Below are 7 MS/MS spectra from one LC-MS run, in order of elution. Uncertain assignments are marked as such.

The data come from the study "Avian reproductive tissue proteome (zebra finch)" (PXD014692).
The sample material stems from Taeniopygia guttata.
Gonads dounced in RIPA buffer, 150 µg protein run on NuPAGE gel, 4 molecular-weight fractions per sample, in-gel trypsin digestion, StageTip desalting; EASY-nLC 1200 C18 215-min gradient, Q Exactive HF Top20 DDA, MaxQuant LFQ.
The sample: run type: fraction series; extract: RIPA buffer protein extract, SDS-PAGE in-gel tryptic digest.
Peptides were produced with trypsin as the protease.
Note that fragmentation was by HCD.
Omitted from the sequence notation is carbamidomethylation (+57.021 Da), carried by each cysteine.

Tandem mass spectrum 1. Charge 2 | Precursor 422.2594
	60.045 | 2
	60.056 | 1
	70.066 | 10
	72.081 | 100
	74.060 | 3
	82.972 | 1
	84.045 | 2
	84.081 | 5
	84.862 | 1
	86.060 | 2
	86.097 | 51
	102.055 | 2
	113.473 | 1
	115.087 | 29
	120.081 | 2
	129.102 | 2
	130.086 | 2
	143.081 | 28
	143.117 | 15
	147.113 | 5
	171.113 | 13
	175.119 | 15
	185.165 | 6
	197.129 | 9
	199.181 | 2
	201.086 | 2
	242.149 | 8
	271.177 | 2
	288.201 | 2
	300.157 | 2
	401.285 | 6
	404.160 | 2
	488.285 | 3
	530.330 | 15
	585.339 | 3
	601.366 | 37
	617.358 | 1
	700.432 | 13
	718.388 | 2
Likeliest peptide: AAVAELLR at M+1 [99%]
Mods: none; Calculated mass: 841.5022 Da; Cleavages seen: 6 of 7; Order taken from the database: none
Peak annotations:
	60.045 | 2 [none]
	60.056 | 1 [none]
	70.066 | 10 [none]
	72.081 | 100 [imm V]
	74.060 | 3 [none]
	82.972 | 1 [none]
	84.045 | 2 [imm E-H2O]
	84.081 | 5 [none]
	84.862 | 1 [none]
	86.060 | 2 [none]
	86.097 | 51 [imm L/I]
	102.055 | 2 [imm E]
	113.473 | 1 [none]
	115.087 | 29 [a(2)]
	120.081 | 2 [none]
	129.102 | 2 [none]
	130.086 | 2 [none]
	143.081 | 28 [b(2)]
	143.117 | 15 [AV-CO internal]
	147.113 | 5 [none]
	171.113 | 13 [AV internal]
	175.119 | 15 [y(1)]
	185.165 | 6 [none]
	197.129 | 9 [none]
	199.181 | 2 [none]
	201.086 | 2 [AE internal]
	242.149 | 8 [b(3)]
	271.177 | 2 [y(2)-NH3]
	288.201 | 2 [y(2)]
	300.157 | 2 [VAE internal]
	401.285 | 6 [y(3)]
	404.160 | 2 [none]
	488.285 | 3 [none]
	530.330 | 15 [y(4)]
	585.339 | 3 [none]
	601.366 | 37 [y(5)]
	617.358 | 1 [none]
	700.432 | 13 [y(6)]
	718.388 | 2 [none]

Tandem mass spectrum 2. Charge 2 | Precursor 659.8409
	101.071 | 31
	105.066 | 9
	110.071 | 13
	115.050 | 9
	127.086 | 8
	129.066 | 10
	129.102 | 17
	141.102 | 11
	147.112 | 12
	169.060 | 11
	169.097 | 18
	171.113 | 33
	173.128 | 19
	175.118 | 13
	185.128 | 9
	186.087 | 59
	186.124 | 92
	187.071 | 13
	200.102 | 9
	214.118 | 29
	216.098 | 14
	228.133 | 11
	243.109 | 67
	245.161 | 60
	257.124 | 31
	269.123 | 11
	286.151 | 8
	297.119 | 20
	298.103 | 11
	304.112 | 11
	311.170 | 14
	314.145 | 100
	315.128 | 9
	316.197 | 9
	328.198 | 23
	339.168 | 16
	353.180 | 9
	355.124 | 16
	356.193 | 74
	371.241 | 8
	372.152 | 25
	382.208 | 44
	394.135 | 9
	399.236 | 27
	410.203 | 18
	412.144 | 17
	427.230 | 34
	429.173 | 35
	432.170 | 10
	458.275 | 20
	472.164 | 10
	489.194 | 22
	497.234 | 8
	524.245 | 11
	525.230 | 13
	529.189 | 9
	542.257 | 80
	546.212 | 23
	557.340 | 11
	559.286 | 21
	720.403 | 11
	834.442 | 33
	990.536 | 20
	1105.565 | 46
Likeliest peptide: NVN[+0.9840]GVNYVSPVR [99%]
Mods: deamidation on N3; Calculated mass: 1317.6677 Da; Precursor error: -0.4 ppm; Cleavages seen: 8 of 11; Order taken from the database: N1-V2, G4-V5, P10-V11
Peak annotations:
	101.071 | 31 [none]
	105.066 | 9 [none]
	110.071 | 13 [none]
	115.050 | 9 [none]
	127.086 | 8 [none]
	129.066 | 10 [none]
	129.102 | 17 [none]
	141.102 | 11 [none]
	147.112 | 12 [none]
	169.060 | 11 [none]
	169.097 | 18 [none]
	171.113 | 33 [none]
	173.128 | 19 [none]
	175.118 | 13 [y(1)]
	185.128 | 9 [none]
	186.087 | 59 [none]
	186.124 | 92 [a(2)]
	187.071 | 13 [none]
	200.102 | 9 [none]
	214.118 | 29 [b(2)]
	216.098 | 14 [none]
	228.133 | 11 [none]
	243.109 | 67 [none]
	245.161 | 60 [none]
	257.124 | 31 [none]
	269.123 | 11 [none]
	286.151 | 8 [none]
	297.119 | 20 [none]
	298.103 | 11 [none]
	304.112 | 11 [none]
	311.170 | 14 [none]
	314.145 | 100 [none]
	315.128 | 9 [none]
	316.197 | 9 [none]
	328.198 | 23 [none]
	339.168 | 16 [none]
	353.180 | 9 [none]
	355.124 | 16 [none]
	356.193 | 74 [none]
	371.241 | 8 [y(3)]
	372.152 | 25 [none]
	382.208 | 44 [none]
	394.135 | 9 [none]
	399.236 | 27 [none]
	410.203 | 18 [none]
	412.144 | 17 [none]
	427.230 | 34 [none]
	429.173 | 35 [none]
	432.170 | 10 [none]
	458.275 | 20 [y(4)]
	472.164 | 10 [none]
	489.194 | 22 [none]
	497.234 | 8 [none]
	524.245 | 11 [none]
	525.230 | 13 [none]
	529.189 | 9 [none]
	542.257 | 80 [none]
	546.212 | 23 [none]
	557.340 | 11 [y(5)]
	559.286 | 21 [none]
	720.403 | 11 [y(6)]
	834.442 | 33 [y(7)]
	990.536 | 20 [y(9)]
	1105.565 | 46 [y(10)]

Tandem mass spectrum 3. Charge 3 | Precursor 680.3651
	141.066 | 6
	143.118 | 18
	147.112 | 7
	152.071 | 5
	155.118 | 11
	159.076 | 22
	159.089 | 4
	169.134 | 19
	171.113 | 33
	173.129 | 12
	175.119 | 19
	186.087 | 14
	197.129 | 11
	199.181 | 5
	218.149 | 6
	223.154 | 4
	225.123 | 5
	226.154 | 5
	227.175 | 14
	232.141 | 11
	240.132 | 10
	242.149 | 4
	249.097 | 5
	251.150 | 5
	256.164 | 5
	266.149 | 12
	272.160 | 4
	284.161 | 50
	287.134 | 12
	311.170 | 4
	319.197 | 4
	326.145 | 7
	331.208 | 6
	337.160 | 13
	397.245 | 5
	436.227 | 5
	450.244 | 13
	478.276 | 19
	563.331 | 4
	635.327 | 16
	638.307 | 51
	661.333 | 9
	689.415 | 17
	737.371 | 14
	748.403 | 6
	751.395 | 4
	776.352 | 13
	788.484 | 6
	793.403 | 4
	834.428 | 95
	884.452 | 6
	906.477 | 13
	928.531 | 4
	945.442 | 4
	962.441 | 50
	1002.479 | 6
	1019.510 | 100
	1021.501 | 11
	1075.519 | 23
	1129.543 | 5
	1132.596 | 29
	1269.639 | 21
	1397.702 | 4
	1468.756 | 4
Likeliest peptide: IGTGQLAQHIGQPVCFVGR at M+1 [98%]
Mods: only the fixed ones; Calculated mass: 2037.0578 Da; Cleavages seen: 14 of 18; Order taken from the database: I1-G2, G4-L6, G11-Q12
Peak annotations:
	141.066 | 6 [GT-H2O internal]
	143.118 | 18 [a(2)]
	147.112 | 7 [none]
	152.071 | 5 [none]
	155.118 | 11 [none]
	159.076 | 22 [GT internal]
	159.089 | 4 [none]
	169.134 | 19 [PV-CO internal]
	171.113 | 33 [b(2)]
	173.129 | 12 [none]
	175.119 | 19 [y(1)]
	186.087 | 14 [GQ internal]
	197.129 | 11 [PV internal]
	199.181 | 5 [none]
	218.149 | 6 [none]
	223.154 | 4 [HI-CO internal]
	225.123 | 5 [none]
	226.154 | 5 [none]
	227.175 | 14 [none]
	232.141 | 11 [y(2)]
	240.132 | 10 [none]
	242.149 | 4 [QL internal]
	249.097 | 5 [none]
	251.150 | 5 [HI internal]
	256.164 | 5 [none]
	266.149 | 12 [none]
	272.160 | 4 [b(3)]
	284.161 | 50 [none]
	287.134 | 12 [TGQ internal]
	311.170 | 4 [b(4)-H2O]
	319.197 | 4 [none]
	326.145 | 7 [none]
	331.208 | 6 [y(3)]
	337.160 | 13 [AQH internal]
	397.245 | 5 [none]
	436.227 | 5 [QHIG internal]
	450.244 | 13 [LAQH internal]
	478.276 | 19 [y(4)]
	563.331 | 4 [none]
	635.327 | 16 [y(11)^2]
	638.307 | 51 [y(5)]
	661.333 | 9 [none]
	689.415 | 17 [none]
	737.371 | 14 [y(6)]
	748.403 | 6 [none]
	751.395 | 4 [b(8)-H2O]
	776.352 | 13 [none]
	788.484 | 6 [none]
	793.403 | 4 [none]
	834.428 | 95 [y(7)]
	884.452 | 6 [none]
	906.477 | 13 [b(9)]
	928.531 | 4 [none]
	945.442 | 4 [none]
	962.441 | 50 [none]
	1002.479 | 6 [y(9)-NH3]
	1019.510 | 100 [y(9)]
	1021.501 | 11 [none]
	1075.519 | 23 [none]
	1129.543 | 5 [none]
	1132.596 | 29 [y(10)]
	1269.639 | 21 [y(11)]
	1397.702 | 4 [y(12)]
	1468.756 | 4 [y(13)]

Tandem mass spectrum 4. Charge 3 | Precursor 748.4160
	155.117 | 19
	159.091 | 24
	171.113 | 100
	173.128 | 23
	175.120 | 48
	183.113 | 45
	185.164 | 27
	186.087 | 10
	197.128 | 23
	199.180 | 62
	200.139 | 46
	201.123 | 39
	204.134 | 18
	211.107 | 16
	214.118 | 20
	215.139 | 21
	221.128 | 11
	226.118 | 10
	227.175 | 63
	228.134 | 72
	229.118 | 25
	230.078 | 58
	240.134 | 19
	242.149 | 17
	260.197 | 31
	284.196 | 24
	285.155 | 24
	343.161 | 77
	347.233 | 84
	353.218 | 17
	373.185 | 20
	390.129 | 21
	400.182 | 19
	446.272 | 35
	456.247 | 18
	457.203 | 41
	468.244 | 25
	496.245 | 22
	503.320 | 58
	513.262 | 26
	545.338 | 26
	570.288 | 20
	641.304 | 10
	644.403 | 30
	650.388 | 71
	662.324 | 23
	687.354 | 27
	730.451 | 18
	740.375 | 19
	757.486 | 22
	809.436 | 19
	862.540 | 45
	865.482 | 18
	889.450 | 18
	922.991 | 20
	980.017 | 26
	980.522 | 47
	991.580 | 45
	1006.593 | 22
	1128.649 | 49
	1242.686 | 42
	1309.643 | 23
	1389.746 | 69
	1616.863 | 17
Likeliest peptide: LGINDLNIFNHELVFGVSIK at M+1 [99%]
Mods: none; Calculated mass: 2241.2158 Da; Cleavages seen: 14 of 19; Order taken from the database: L1-G2, N7-I8, L13-V14, G16-V17, I19-K20
Peak annotations:
	155.117 | 19 [none]
	159.091 | 24 [none]
	171.113 | 100 [b(2)]
	173.128 | 23 [none]
	175.120 | 48 [none]
	183.113 | 45 [none]
	185.164 | 27 [none]
	186.087 | 10 [none]
	197.128 | 23 [none]
	199.180 | 62 [none]
	200.139 | 46 [none]
	201.123 | 39 [none]
	204.134 | 18 [none]
	211.107 | 16 [none]
	214.118 | 20 [none]
	215.139 | 21 [y(4)-NH3^2]
	221.128 | 11 [none]
	226.118 | 10 [none]
	227.175 | 63 [none]
	228.134 | 72 [none]
	229.118 | 25 [none]
	230.078 | 58 [none]
	240.134 | 19 [none]
	242.149 | 17 [none]
	260.197 | 31 [y(2)]
	284.196 | 24 [b(3)]
	285.155 | 24 [GIN internal]
	343.161 | 77 [IND internal]
	347.233 | 84 [y(3)]
	353.218 | 17 [none]
	373.185 | 20 [none]
	390.129 | 21 [none]
	400.182 | 19 [GIND internal]
	446.272 | 35 [none]
	456.247 | 18 [INDL internal]
	457.203 | 41 [NDLN internal]
	468.244 | 25 [none]
	496.245 | 22 [b(5)-NH3]
	503.320 | 58 [y(5)]
	513.262 | 26 [b(5)]
	545.338 | 26 [none]
	570.288 | 20 [none]
	641.304 | 10 [none]
	644.403 | 30 [none]
	650.388 | 71 [y(6)]
	662.324 | 23 [none]
	687.354 | 27 [none]
	730.451 | 18 [none]
	740.375 | 19 [none]
	757.486 | 22 [none]
	809.436 | 19 [none]
	862.540 | 45 [y(8)]
	865.482 | 18 [y(15)^2]
	889.450 | 18 [none]
	922.991 | 20 [y(16)^2]
	980.017 | 26 [y(17)^2]
	980.522 | 47 [y(17)^2 M+1]
	991.580 | 45 [y(9)]
	1006.593 | 22 [none]
	1128.649 | 49 [y(10)]
	1242.686 | 42 [y(11)]
	1309.643 | 23 [none]
	1389.746 | 69 [y(12)]
	1616.863 | 17 [y(14)]

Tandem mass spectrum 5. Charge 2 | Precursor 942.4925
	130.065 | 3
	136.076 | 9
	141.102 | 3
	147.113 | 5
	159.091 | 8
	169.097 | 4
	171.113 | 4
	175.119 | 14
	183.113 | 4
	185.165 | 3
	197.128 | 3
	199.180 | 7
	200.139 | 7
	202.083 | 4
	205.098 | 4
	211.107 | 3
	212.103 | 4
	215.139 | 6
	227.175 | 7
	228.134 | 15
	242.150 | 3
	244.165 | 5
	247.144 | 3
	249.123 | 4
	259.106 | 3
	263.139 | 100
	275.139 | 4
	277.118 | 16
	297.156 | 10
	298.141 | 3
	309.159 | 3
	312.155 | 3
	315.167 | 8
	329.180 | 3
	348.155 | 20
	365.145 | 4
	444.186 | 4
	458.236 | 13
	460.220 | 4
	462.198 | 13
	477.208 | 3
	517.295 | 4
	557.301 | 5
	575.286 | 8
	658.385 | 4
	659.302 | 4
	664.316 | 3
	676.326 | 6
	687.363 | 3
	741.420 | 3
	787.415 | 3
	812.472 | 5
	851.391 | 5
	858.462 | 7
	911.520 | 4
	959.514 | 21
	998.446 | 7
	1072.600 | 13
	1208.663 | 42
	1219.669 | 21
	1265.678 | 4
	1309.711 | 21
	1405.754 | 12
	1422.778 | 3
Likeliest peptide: [+27.9949]-TFANITPAEVAALVGPER [85%]
Mods: formylation on the N-terminus; Calculated mass: 1882.9789 Da; Precursor error: -4.5 ppm; Cleavages seen: 11 of 17; Order taken from the database: T1-F2, P7-E9, A12-L13, G15-E17
Peak annotations:
	130.065 | 3 [none]
	136.076 | 9 [none]
	141.102 | 3 [none]
	147.113 | 5 [none]
	159.091 | 8 [none]
	169.097 | 4 [none]
	171.113 | 4 [none]
	175.119 | 14 [y(1)]
	183.113 | 4 [none]
	185.165 | 3 [none]
	197.128 | 3 [none]
	199.180 | 7 [none]
	200.139 | 7 [none]
	202.083 | 4 [none]
	205.098 | 4 [none]
	211.107 | 3 [none]
	212.103 | 4 [none]
	215.139 | 6 [none]
	227.175 | 7 [none]
	228.134 | 15 [none]
	242.150 | 3 [VAA internal]
	244.165 | 5 [none]
	247.144 | 3 [none]
	249.123 | 4 [a(2)]
	259.106 | 3 [b(2)-H2O]
	263.139 | 100 [none]
	275.139 | 4 [none]
	277.118 | 16 [b(2)]
	297.156 | 10 [none]
	298.141 | 3 [PAE internal]
	309.159 | 3 [none]
	312.155 | 3 [none]
	315.167 | 8 [none]
	329.180 | 3 [NIT internal]
	348.155 | 20 [b(3)]
	365.145 | 4 [none]
	444.186 | 4 [b(4)-H2O]
	458.236 | 13 [y(4)]
	460.220 | 4 [none]
	462.198 | 13 [b(4)]
	477.208 | 3 [none]
	517.295 | 4 [none]
	557.301 | 5 [y(5)]
	575.286 | 8 [b(5)]
	658.385 | 4 [none]
	659.302 | 4 [b(6)-NH3]
	664.316 | 3 [none]
	676.326 | 6 [b(6)]
	687.363 | 3 [none]
	741.420 | 3 [y(7)]
	787.415 | 3 [none]
	812.472 | 5 [y(8)]
	851.391 | 5 [none]
	858.462 | 7 [none]
	911.520 | 4 [y(9)]
	959.514 | 21 [none]
	998.446 | 7 [none]
	1072.600 | 13 [none]
	1208.663 | 42 [y(12)]
	1219.669 | 21 [none]
	1265.678 | 4 [none]
	1309.711 | 21 [y(13)]
	1405.754 | 12 [y(14)-NH3]
	1422.778 | 3 [y(14)]

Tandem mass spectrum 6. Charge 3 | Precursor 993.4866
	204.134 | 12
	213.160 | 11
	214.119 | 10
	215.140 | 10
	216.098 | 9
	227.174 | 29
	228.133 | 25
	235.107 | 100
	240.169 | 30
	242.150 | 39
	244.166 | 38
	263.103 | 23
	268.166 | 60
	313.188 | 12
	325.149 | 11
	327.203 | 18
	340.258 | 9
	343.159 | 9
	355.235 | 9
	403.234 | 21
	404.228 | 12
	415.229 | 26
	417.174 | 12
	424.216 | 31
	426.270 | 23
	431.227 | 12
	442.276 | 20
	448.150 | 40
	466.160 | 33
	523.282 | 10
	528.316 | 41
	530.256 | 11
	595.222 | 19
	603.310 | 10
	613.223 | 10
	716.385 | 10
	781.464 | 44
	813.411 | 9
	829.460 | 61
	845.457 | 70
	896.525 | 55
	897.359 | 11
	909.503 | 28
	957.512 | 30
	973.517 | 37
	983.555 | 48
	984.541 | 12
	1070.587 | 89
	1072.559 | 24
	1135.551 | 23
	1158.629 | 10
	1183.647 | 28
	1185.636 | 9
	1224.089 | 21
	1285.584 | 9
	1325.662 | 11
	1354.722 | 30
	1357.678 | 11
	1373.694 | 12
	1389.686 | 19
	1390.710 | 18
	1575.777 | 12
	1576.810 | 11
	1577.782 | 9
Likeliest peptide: DFPGIYTAISAHQWSETVQPIM[+15.9949]EALR at M+2 [85%]
Mods: oxidation on M22; Calculated mass: 2975.4487 Da; Cleavages seen: 7 of 25; Order taken from the database: D1-F2, P3-G4, Y6-Q13, S15-V18, P20-R26
Peak annotations:
	204.134 | 12 [none]
	213.160 | 11 [none]
	214.119 | 10 [none]
	215.140 | 10 [none]
	216.098 | 9 [none]
	227.174 | 29 [none]
	228.133 | 25 [none]
	235.107 | 100 [a(2)]
	240.169 | 30 [none]
	242.150 | 39 [none]
	244.166 | 38 [none]
	263.103 | 23 [b(2)]
	268.166 | 60 [PGI internal]
	313.188 | 12 [none]
	325.149 | 11 [none]
	327.203 | 18 [none]
	340.258 | 9 [none]
	343.159 | 9 [none]
	355.235 | 9 [none]
	403.234 | 21 [none]
	404.228 | 12 [none]
	415.229 | 26 [FPGI internal]
	417.174 | 12 [b(4)]
	424.216 | 31 [none]
	426.270 | 23 [none]
	431.227 | 12 [PGIY internal]
	442.276 | 20 [none]
	448.150 | 40 [none]
	466.160 | 33 [none]
	523.282 | 10 [none]
	528.316 | 41 [none]
	530.256 | 11 [b(5)]
	595.222 | 19 [none]
	603.310 | 10 [PGIYTA internal]
	613.223 | 10 [none]
	716.385 | 10 [none]
	781.464 | 44 [none]
	813.411 | 9 [none]
	829.460 | 61 [none]
	845.457 | 70 [y(7)]
	896.525 | 55 [none]
	897.359 | 11 [none]
	909.503 | 28 [none]
	957.512 | 30 [none]
	973.517 | 37 [y(8)]
	983.555 | 48 [none]
	984.541 | 12 [none]
	1070.587 | 89 [none]
	1072.559 | 24 [none]
	1135.551 | 23 [none]
	1158.629 | 10 [none]
	1183.647 | 28 [none]
	1185.636 | 9 [none]
	1224.089 | 21 [y(21)^2]
	1285.584 | 9 [none]
	1325.662 | 11 [none]
	1354.722 | 30 [none]
	1357.678 | 11 [y(24)^2]
	1373.694 | 12 [none]
	1389.686 | 19 [y(12)]
	1390.710 | 18 [none]
	1575.777 | 12 [y(13)]
	1576.810 | 11 [none]
	1577.782 | 9 [none]

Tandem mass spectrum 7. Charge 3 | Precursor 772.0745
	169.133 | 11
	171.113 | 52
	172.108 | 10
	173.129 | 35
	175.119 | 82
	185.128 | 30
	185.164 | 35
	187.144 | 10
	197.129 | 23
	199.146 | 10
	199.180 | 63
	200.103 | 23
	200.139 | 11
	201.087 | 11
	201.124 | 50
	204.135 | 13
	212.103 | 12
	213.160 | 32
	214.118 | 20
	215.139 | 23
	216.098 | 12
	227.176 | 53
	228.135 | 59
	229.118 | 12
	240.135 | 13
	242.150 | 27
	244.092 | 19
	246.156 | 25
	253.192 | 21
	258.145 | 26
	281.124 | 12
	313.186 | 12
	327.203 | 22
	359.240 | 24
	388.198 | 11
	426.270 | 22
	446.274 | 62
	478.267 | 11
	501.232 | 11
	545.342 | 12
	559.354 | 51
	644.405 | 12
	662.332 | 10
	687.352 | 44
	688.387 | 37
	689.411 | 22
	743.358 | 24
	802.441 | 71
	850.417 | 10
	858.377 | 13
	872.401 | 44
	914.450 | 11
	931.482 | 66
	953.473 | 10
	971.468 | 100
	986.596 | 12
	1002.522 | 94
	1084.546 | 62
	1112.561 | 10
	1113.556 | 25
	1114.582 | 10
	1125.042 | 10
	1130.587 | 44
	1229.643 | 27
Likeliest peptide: LNSGQ[+0.9840]IEEVIVQAENELSLAR at M+1 [45%] or LN[+0.9840]SGQIEEVIVQAENELSLAR at M+1 [40%]
Peak annotations (best match):
	169.133 | 11 [none]
	171.113 | 52 [none]
	172.108 | 10 [QA-CO internal]
	173.129 | 35 [LS-CO internal]
	175.119 | 82 [y(1)]
	185.128 | 30 [LA internal]
	185.164 | 35 [VI-CO internal]
	187.144 | 10 [none]
	197.129 | 23 [none]
	199.146 | 10 [none]
	199.180 | 63 [none]
	200.103 | 23 [QA internal]
	200.139 | 11 [a(2)]
	201.087 | 11 [AE internal]
	201.124 | 50 [LS internal]
	204.135 | 13 [none]
	212.103 | 12 [none]
	213.160 | 32 [VI internal]
	214.118 | 20 [none]
	215.139 | 23 [none]
	216.098 | 12 [EN-CO internal]
	227.176 | 53 [none]
	228.135 | 59 [b(2)]
	229.118 | 12 [EV internal]
	240.135 | 13 [none]
	242.150 | 27 [none]
	244.092 | 19 [EN internal]
	246.156 | 25 [y(2)]
	253.192 | 21 [none]
	258.145 | 26 [none]
	281.124 | 12 [none]
	313.186 | 12 [none]
	327.203 | 22 [none]
	359.240 | 24 [y(3)]
	388.198 | 11 [none]
	426.270 | 22 [none]
	446.274 | 62 [y(4)]
	478.267 | 11 [none]
	501.232 | 11 [b(5)]
	545.342 | 12 [none]
	559.354 | 51 [y(5)]
	644.405 | 12 [none]
	662.332 | 10 [none]
	687.352 | 44 [none]
	688.387 | 37 [none]
	689.411 | 22 [none]
	743.358 | 24 [b(7)]
	802.441 | 71 [y(7)]
	850.417 | 10 [none]
	858.377 | 13 [none]
	872.401 | 44 [b(8)]
	914.450 | 11 [y(8)-NH3]
	931.482 | 66 [y(8)]
	953.473 | 10 [none]
	971.468 | 100 [b(9)]
	986.596 | 12 [none]
	1002.522 | 94 [y(9)]
	1084.546 | 62 [b(10)]
	1112.561 | 10 [y(10)-H2O]
	1113.556 | 25 [y(10)-NH3]
	1114.582 | 10 [none]
	1125.042 | 10 [none]
	1130.587 | 44 [y(10)]
	1229.643 | 27 [y(11)]